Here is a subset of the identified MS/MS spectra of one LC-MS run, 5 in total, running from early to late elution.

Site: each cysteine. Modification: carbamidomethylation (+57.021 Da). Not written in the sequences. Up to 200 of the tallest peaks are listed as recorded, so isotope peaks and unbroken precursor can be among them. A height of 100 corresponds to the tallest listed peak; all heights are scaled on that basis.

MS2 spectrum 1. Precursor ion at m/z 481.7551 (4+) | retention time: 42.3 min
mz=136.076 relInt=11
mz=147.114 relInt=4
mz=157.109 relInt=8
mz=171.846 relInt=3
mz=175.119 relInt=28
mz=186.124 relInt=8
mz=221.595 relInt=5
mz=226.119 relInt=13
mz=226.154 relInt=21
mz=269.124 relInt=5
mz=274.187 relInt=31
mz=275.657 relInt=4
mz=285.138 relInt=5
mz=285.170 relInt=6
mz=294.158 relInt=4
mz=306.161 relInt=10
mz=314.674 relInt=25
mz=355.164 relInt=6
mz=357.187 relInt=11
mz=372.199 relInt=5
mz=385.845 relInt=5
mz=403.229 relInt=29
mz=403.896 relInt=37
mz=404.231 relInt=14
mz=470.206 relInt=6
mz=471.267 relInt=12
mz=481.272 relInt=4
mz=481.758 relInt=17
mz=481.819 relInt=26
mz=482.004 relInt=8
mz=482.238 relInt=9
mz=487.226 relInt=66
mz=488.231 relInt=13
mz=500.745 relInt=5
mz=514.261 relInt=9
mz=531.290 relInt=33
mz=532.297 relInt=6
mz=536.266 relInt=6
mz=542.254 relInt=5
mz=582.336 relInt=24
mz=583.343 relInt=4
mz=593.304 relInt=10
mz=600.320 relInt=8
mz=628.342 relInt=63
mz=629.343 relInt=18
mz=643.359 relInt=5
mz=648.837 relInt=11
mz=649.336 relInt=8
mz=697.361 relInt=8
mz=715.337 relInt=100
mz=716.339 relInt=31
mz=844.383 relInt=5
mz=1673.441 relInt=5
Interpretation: RQSDLDERAPKPQEVR
Conf.: almost certain, 99%
Not ruled out: none found
Explained intensity: 78%; Protein's organism: Leishmania tarentolae
Peak identities: 715.337 (b6), 487.226 (b4), 628.342 (y5), 403.896 (y10 3+), 531.290 (y4), 274.187 (y2), 716.339 (b6 isotope), 403.229 (y3), 175.119 (y1), 314.674 (y5 2+), 226.154 (int. PK), 629.343 (y5 isotope), 481.758 (p 4+), 404.231 (y10 3+ isotope), 488.231 (b4 isotope), 226.119 (int. PQ), 357.187 (int. ERA), 648.837 (b11 2+), 306.161 (y5-NH3 2+), 514.261 (y4-NH3), 649.336 (b11 2+ isotope), 157.109 (y1-H2O), 697.361 (b12 2+), 536.266 (b9 2+), 285.170 (b2), 355.164 (int. PQE), 532.297 (y4 isotope), 844.383 (b7), 500.745 (b8 2+), 372.199 (b3)

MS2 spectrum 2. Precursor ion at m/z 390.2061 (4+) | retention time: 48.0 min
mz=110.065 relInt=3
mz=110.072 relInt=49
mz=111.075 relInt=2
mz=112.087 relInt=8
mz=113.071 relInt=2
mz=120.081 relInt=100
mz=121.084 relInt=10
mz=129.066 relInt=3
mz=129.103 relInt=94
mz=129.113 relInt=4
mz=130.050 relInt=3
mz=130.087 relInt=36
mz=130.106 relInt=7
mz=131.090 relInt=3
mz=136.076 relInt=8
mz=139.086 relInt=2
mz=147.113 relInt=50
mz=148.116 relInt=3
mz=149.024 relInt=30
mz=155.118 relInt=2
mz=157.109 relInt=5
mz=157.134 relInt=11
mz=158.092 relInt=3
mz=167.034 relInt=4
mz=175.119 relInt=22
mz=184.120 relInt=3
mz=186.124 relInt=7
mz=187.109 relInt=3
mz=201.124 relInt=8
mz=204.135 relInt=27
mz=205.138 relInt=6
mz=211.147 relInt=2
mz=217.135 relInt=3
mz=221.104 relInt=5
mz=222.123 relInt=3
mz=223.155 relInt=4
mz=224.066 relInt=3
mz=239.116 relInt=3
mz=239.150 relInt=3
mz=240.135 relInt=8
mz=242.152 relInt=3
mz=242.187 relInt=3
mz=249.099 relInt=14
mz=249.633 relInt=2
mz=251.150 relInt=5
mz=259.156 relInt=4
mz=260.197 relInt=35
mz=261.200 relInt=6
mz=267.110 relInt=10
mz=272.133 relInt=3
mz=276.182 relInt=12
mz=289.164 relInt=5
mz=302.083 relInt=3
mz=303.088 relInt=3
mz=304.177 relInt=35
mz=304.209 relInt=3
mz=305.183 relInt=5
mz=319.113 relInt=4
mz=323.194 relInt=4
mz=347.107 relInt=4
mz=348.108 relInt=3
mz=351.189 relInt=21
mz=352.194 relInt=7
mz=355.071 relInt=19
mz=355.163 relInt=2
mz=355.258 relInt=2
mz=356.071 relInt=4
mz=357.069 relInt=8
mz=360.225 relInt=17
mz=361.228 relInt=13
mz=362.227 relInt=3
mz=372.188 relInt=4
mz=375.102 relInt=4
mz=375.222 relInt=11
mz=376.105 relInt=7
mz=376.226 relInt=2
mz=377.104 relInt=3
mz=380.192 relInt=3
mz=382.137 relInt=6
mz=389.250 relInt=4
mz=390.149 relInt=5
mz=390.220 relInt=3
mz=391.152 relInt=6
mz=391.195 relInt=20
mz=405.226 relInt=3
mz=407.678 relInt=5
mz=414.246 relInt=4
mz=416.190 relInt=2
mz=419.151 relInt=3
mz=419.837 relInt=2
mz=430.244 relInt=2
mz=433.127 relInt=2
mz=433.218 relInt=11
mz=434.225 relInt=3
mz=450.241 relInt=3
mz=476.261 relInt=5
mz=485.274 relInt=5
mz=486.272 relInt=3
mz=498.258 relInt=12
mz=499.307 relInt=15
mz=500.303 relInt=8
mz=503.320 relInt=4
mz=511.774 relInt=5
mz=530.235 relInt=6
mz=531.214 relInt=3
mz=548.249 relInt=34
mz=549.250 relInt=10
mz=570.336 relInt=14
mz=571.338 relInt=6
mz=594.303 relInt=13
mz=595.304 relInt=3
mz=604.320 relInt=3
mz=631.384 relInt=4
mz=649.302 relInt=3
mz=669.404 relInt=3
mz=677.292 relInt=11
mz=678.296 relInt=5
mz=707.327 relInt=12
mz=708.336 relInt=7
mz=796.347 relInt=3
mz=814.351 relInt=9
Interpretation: RFEDEHIQKDIK
Conf.: almost certain, 99%
Not ruled out: none found
Explained intensity: 56%
Peak identities: 120.081 (imm(F)), 129.103 (y1-H2O), 147.113 (y1), 110.072 (imm(H)), 130.087 (y1-NH3), 260.197 (y2), 304.177 (b2), 548.249 (b4), 249.099 (int. EH-H2O), 276.182 (a2), 677.292 (b5), 375.222 (y3), 433.218 (b3), 267.110 (int. EH), 549.250 (b4 isotope), 121.084 (imm(F) isotope), 814.351 (b6), 112.087 (imm(R-NH3)), 530.235 (b4-H2O), 261.200 (y2 isotope), 382.137 (int. DEH), 485.274 (int. IQKD), 305.183 (b2 isotope), 678.296 (b5 isotope), 251.150 (int. HI), 407.678 (b6 2+), 631.384 (y5), 223.155 (int. HI-CO), 503.320 (y4), 129.113 (a1), 372.188 (int. QKD), 242.187 (y2-H2O), 131.090 (y1-NH3 isotope), 405.226 (a3), 148.116 (y1 isotope), 242.152 (int. IQ), 380.192 (int. EHI), 434.225 (b3 isotope), 239.116 (int. EH-CO), 796.347 (b6-H2O), 376.226 (y3 isotope), 416.190 (b3-NH3), 111.075 (imm(H) isotope)

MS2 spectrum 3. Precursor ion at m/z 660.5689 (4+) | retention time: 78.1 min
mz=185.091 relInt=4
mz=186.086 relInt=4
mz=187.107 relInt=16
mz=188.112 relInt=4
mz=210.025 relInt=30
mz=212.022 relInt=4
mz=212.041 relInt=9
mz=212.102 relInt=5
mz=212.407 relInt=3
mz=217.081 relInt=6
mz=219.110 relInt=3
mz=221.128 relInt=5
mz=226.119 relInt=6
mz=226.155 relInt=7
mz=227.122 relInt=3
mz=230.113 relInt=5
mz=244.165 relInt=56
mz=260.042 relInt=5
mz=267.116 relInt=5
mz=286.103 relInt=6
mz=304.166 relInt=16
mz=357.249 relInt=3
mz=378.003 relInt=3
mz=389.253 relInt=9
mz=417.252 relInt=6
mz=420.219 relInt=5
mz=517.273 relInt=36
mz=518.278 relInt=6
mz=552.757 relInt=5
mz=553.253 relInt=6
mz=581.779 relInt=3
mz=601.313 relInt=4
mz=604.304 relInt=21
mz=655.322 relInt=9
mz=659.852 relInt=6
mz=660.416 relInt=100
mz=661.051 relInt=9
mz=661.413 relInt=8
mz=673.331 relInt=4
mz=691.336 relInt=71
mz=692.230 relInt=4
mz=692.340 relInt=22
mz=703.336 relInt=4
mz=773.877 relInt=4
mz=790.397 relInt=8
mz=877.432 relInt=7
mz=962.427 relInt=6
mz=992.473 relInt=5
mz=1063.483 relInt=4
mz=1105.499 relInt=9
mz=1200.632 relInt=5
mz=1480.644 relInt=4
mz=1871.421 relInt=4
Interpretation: KDVLSRSDEAVSMGATDSVSSPSASR
Conf.: highly likely, 90%
Not ruled out: none found
Explained intensity: 41%; Protein's organism: Leishmania tarentolae
Peak identities: 691.336 (y7), 517.273 (y5), 692.340 (y7 isotope), 604.304 (y6), 187.107 (int. VS), 790.397 (y8), 877.432 (y9), 226.119 (b2-H2O), 217.081 (int. TD), 518.278 (y5 isotope), 962.427 (y20-NH3 2+), 420.219 (y4), 1200.632 (b11), 992.473 (y10), 212.102 (int. GAT-H2O), 230.113 (int. GAT), 673.331 (y7-H2O), 773.877 (b15 2+), 188.112 (int. VS isotope), 185.091 (int. SP)

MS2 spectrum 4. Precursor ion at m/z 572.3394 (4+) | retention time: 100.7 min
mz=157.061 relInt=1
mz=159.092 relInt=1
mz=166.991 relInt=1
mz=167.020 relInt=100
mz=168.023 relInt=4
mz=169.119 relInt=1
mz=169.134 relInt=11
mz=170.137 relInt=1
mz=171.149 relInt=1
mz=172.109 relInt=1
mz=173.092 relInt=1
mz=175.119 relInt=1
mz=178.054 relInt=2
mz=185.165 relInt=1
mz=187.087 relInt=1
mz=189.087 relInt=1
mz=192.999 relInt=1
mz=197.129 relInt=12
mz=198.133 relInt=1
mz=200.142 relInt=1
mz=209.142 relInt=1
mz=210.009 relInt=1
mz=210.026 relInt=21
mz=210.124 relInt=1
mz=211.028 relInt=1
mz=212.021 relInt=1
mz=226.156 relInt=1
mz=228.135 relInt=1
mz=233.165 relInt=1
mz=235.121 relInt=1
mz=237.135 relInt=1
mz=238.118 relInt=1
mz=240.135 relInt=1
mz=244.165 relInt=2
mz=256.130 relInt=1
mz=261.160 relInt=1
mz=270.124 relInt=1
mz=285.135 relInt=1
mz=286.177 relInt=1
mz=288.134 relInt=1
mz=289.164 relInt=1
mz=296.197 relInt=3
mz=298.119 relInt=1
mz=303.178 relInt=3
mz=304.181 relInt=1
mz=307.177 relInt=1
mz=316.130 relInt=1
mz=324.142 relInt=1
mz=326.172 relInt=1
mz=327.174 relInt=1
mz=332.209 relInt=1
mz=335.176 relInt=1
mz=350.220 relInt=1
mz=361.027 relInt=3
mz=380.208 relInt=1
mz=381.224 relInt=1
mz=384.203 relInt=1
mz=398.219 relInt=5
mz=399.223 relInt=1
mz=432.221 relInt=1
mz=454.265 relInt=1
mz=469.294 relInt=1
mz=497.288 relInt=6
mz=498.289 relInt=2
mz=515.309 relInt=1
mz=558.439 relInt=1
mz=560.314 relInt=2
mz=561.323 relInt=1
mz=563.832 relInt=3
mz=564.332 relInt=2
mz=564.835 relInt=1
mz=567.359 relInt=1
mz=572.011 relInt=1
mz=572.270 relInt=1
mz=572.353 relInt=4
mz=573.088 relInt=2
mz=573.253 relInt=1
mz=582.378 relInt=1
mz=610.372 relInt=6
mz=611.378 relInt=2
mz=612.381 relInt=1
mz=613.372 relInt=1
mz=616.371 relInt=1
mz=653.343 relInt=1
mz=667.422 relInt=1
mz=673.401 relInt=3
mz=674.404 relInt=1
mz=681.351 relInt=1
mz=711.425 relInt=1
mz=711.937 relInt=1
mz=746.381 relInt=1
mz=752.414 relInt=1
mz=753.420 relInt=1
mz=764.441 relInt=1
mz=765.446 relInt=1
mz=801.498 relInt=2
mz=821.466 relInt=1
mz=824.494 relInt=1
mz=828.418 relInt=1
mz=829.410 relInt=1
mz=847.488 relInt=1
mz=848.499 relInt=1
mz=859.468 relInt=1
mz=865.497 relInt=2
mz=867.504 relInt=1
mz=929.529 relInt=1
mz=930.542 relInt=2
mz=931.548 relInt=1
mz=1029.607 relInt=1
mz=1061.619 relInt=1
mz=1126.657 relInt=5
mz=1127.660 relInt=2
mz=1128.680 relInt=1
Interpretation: LFHVIPGTPVVPVEKLKEQR
Conf.: almost certain, 99%
Not ruled out: none found
Explained intensity: 27%; Protein's organism: Leishmania tarentolae
Peak identities: 497.288 (b4), 610.372 (b5), 1126.657 (y9), 398.219 (b3), 296.197 (int. PVV), 303.178 (y2), 563.832 (y9 2+), 673.401 (y5), 1127.660 (y9 isotope), 560.314 (y4), 611.378 (b5 isotope), 865.497 (b8), 930.542 (y7), 801.498 (y6), 564.332 (y9 2+ isotope), 498.289 (b4 isotope), 326.172 (int. PVE), 175.119 (y1), 432.221 (y3), 233.165 (a2), 350.220 (int. HVI), 582.378 (a5), 847.488 (b8-H2O), 469.294 (a4), 256.130 (int. PGT), 399.223 (b3 isotope), 613.372 (y10 2+), 931.548 (y7 isotope), 764.441 (b7), 1029.607 (y8), 1061.619 (b10), 384.203 (int. FHV), 848.499 (b8-H2O isotope), 454.265 (int. PVEK), 711.425 (y12 2+), 765.446 (b7 isotope), 612.381 (b5 2nd isotope), 238.118 (int. PGT-H2O), 261.160 (b2), 564.835 (y9 2+ 2nd isotope), 380.208 (b3-H2O), 674.404 (y5 isotope), 515.309 (y8 2+), 304.181 (y2 isotope)

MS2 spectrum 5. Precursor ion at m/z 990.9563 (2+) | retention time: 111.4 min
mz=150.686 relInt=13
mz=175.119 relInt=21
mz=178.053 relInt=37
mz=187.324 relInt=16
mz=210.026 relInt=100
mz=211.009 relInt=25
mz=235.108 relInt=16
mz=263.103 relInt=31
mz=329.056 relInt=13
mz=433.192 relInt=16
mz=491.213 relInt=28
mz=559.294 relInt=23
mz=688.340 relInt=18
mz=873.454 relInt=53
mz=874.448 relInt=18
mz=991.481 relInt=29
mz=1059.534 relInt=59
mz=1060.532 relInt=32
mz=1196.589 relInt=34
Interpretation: DFIDYMHWGKEQGQAR
Conf.: almost certain, 99%
Not ruled out: none found
Explained intensity: 54%; Protein's organism: Leishmania tarentolae
Peak identities: 1059.534 (y9), 873.454 (y8), 1196.589 (y10), 1060.532 (y9 isotope), 263.103 (b2), 491.213 (b4), 559.294 (y5), 175.119 (y1), 688.340 (y6), 235.108 (a2)

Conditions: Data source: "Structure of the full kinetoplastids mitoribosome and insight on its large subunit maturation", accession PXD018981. The study covers Leishmania tarentolae and Trypanosoma cruzi cruzi. Digested with trypsin. Spectra were acquired by HCD fragmentation; the instrument was Q Exactive.